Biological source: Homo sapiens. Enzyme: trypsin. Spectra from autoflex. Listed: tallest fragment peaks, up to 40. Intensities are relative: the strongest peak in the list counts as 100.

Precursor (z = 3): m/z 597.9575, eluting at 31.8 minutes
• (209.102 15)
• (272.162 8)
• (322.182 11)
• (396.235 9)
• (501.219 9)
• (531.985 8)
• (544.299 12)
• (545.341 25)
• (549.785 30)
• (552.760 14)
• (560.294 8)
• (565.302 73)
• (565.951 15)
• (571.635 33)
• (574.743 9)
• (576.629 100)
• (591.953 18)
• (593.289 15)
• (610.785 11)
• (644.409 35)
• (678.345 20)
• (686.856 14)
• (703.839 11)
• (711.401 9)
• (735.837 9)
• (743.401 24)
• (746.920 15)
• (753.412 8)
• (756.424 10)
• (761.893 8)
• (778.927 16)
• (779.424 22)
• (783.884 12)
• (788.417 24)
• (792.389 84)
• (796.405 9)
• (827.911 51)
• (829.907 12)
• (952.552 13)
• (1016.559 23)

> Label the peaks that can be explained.
545.341 y5, 644.409 y6, 1016.559 y9, 792.389 y13++, 827.911 y14++, 209.102 b2, 322.182 b3, 501.219 b8++, 574.743 b9++, 952.552 y9-CH4SO, 686.856 y12-H3PO4++, 743.401 y13-H3PO4++, 783.884 y13-NH3++, 778.927 y14-H3PO4++, 678.345 b6-H3PO4, 565.302 prec-H3PO4+++, 576.629 prec-CH4SO+++, 591.953 prec-H2O+++, 272.162 internal-SAI, 779.424 y14-H3PO4++ M+1

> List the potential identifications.
HAIMRS[+79.9663]PQM[+15.9949]VSAIVR (0.99)

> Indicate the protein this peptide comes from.
Catenin beta-1 (CTNNB1, P35222), residues 186 to 200.

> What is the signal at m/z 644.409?
Peak m/z 644.409 -> y6: the last 6 residues (VSAIVR), charge 1+.

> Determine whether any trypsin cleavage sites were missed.
n = 1; after R5.